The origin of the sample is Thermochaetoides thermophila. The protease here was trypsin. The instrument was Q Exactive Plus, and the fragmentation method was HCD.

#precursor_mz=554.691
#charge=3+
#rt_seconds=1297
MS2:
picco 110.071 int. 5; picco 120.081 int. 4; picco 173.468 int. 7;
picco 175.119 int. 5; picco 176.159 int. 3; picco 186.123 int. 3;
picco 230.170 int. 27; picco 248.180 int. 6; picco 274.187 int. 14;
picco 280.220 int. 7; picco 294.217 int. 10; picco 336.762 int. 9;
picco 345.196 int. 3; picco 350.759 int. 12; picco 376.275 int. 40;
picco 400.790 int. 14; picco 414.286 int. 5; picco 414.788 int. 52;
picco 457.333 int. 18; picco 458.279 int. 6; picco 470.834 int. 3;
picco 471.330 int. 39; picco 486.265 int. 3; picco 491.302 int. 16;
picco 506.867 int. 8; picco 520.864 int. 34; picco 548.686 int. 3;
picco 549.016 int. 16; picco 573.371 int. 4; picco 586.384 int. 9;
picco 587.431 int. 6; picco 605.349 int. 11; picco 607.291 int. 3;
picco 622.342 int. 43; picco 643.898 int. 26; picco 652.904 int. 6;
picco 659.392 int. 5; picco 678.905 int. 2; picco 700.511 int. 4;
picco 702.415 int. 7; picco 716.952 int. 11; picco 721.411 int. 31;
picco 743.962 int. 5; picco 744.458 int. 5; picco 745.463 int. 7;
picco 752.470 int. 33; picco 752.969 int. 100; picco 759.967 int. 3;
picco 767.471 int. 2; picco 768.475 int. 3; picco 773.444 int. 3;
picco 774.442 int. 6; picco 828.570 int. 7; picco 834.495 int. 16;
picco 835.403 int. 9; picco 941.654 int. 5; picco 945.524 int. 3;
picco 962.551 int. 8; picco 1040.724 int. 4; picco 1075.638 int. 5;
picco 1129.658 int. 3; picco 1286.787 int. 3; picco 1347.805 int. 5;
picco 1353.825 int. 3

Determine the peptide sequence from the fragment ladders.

Precursor m/z = 554.691, charge = 3+, neutral mass = 1661.051 Da.

From a start of water plus a proton (19.018), the y ions read from the C-terminal end:
y1 376.275: +357.257 = K(+229.16)
y2 491.302: +115.027 = D
y3 622.342: +131.040 = M
y4 721.411: +99.069 = V
y5 834.495: +113.084 = L/I
y6 962.551: +128.056 = Q
y7 1075.638: +113.087 = L/I
The gap from the last y ion to the whole peptide (MH+) is 586.42, which corresponds to K(+229.16) with the terminal +229.16

The b series goes from the N-terminus, and its starting value is a proton (1.007):
b1 587.431: +586.424 = K(+229.16) with the terminal +229.16
b2 700.511: +113.080 = L/I
b3 828.570: +128.059 = Q
b4 941.654: +113.084 = L/I
b5 1040.724: +99.070 = V
b7 1286.787: +246.063 = maybe D + M; order not shown
From the end of the b ladder to the whole peptide (MH+, less water): 357.26 = K(+229.16)

The matching peptide is (tmt)-K(tmt)IQLVMDK(tmt); 1661.052 Da is its calculated mass. The masses do not tell L from I, so that choice is not read from the ladders.

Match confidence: secure
Ions assigned: 414.788 is b3 2+, 622.342 is y3, 376.275 is y1, 471.330 is b4 2+, 520.864 is b5 2+, 721.411 is y4, 230.170 is cleaved tag, 643.898 is b7 2+, 834.495 is y5, 491.302 is y2, 549.016 is precursor-NH3 3+, 350.759 is b2 2+, 294.217 is b1 2+, 586.384 is b6 2+, 962.551 is y6, 828.570 is b3, 587.431 is b1, 1075.638 is y7, 941.654 is b4, 1040.724 is b5, 700.511 is b2, 1286.787 is b7, 945.524 is y6-NH3, 548.686 is precursor-H2O 3+